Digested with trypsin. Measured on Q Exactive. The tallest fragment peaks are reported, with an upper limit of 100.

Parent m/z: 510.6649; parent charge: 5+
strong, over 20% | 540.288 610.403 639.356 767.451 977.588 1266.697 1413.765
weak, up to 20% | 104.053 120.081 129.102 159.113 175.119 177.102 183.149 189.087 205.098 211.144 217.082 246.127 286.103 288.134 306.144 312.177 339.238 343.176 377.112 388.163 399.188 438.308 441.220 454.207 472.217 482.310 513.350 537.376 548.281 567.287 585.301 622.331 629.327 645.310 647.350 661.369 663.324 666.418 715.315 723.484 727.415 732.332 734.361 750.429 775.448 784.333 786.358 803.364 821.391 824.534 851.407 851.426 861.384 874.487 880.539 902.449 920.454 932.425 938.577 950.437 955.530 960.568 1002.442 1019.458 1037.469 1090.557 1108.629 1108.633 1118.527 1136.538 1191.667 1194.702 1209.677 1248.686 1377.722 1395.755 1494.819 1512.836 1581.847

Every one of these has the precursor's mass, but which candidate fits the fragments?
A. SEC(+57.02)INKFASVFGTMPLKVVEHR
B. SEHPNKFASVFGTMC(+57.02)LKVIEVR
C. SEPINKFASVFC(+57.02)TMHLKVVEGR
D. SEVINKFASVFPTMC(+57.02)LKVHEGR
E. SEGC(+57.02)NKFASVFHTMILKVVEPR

Choice A (SEC(+57.02)INKFASVFGTMPLKVVEHR). Count the b and y ions that match: 19 for A, 3 for B, 2 for C, 2 for D and 2 for E.

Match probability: 99%
Interpreted peaks:
104.053 → M immonium
120.081 → F immonium
175.119 → y1
177.102 → internal FG-CO
183.149 → internal PL-CO
189.087 → a2
205.098 → internal FG
211.144 → internal PL
217.082 → b2
288.134 → internal FAS-H2O
306.144 → internal FAS
312.177 → y2
339.238 → internal PLK
377.112 → b3
388.163 → internal C(+57.02)IN
438.308 → internal PLKV
441.220 → y3
537.376 → internal PLKVV
540.288 → y4
622.331 → y5-NH3
639.356 → y5
666.418 → internal PLKVVE
732.332 → b6
750.429 → y6-NH3
767.451 → y6
861.384 → b7-H2O
880.539 → y7
932.425 → b8-H2O
950.437 → b8
960.568 → y8-NH3
977.588 → y8
1019.458 → b9-H2O
1037.469 → b9
1108.629 → y9
1118.527 → b10-H2O
1136.538 → b10
1191.667 → y10-H2O
1209.677 → y10
1248.686 → y11-H2O
1266.697 → y11
1395.755 → y12-H2O
1413.765 → y12
1494.819 → y13-H2O
1512.836 → y13
1581.847 → y14-H2O